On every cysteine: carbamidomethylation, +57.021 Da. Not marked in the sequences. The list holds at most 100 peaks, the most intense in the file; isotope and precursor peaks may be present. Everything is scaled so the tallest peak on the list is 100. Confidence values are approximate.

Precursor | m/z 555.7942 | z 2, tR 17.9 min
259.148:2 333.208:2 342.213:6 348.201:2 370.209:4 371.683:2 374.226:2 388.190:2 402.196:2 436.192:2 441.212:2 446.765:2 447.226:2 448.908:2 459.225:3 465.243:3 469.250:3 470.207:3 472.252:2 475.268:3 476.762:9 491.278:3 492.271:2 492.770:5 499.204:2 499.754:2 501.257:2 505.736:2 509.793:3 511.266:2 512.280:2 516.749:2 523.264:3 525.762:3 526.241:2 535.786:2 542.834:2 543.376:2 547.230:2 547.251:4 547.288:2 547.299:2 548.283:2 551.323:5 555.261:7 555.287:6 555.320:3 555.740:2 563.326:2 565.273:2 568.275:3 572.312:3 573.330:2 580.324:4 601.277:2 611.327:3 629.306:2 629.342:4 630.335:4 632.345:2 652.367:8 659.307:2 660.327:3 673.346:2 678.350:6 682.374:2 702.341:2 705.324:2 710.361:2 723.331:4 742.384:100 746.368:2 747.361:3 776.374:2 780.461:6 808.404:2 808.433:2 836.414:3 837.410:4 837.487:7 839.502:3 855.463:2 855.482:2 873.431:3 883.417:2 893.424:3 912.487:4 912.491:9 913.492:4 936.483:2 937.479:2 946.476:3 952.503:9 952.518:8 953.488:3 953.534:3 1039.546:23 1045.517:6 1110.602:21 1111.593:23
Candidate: ASN[Deamidated]GKTYIQK, 99%
Modified residues: deamidation on N3 | Monoisotopic mass: 1109.5717 Da | Precursor error: +1.9 ppm | Share of listed intensity explained: 19% | Backbone bonds with an ion: 8 of 9 | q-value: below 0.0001 | Protein match: T9SS C-terminal target domain-containing protein (D1632_14900, A0A3M7L9F9) | Residues whose order the peaks leave open: Q9-K10
Ion assignments: 551.32 = y4; 652.37 = y5; 780.46 = y6; 837.49 = y7; 952.50 = y8; 476.76 = y8^2+; 1039.55 = y9; 459.23 = b5; 723.33 = b7; 836.41 = b8; 511.27 = y9-18^2+; 441.21 = b5-18; 705.32 = b7-18; 946.48 = b9-18; 547.29 = prec-17^2+

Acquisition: The sample was sourced from Chryseobacterium nematophagum. The sample: material: culture supernatant (secreted proteins); genotype: wild type; time: overnight culture; extract: TCA precipitation. Protease: trypsin. The peptides were measured on timsTOF HT.